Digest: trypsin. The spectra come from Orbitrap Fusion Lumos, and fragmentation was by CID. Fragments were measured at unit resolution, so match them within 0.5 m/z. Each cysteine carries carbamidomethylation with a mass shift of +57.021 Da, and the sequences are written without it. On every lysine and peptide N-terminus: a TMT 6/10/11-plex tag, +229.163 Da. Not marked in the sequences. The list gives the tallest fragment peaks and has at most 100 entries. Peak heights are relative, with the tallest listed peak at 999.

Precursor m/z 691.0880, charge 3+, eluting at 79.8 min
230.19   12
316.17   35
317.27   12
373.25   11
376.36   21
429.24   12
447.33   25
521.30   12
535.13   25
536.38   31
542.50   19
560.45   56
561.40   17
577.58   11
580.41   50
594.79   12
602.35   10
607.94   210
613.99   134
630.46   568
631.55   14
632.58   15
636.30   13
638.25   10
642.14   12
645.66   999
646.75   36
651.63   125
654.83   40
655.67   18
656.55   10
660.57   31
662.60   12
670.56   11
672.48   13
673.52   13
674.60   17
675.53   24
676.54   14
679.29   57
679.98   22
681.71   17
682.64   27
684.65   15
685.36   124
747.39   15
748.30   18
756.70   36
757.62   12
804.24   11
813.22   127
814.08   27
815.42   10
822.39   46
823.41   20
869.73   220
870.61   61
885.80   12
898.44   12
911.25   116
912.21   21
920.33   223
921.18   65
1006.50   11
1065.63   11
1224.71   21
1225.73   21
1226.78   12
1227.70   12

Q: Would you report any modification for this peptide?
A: The answer is no.

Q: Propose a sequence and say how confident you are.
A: ASKPLLNQGGSILTLT
Posterior probability: 99%
Other possibilities: none close

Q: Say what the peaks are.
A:
447.33: y4
560.45: y5
535.13: b6^2
756.70: b11^2
813.22: b12^2
869.73: b13^2
920.33: b14^2
316.17: y3-H2O
630.46: y6-NH3
675.53: b9-H2O^2
911.25: b14-H2O^2
685.36: precursor-H2O^3
561.40: y5 13C
631.55: y6-NH3 13C

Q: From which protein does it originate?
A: Enoyl-[acyl-carrier-protein] reductase [NADH] (Synpcc7942_0126, Q31S11), residues 132 to 147; it is shared, with other genes numbering 1.

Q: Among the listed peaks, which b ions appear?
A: b6, b11, b12, b13 and b14.

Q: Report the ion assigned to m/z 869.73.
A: The ion observed at m/z 869.73 is b13^2. It represents the first 13 residues (ASKPLLNQGGSIL), charge 2+.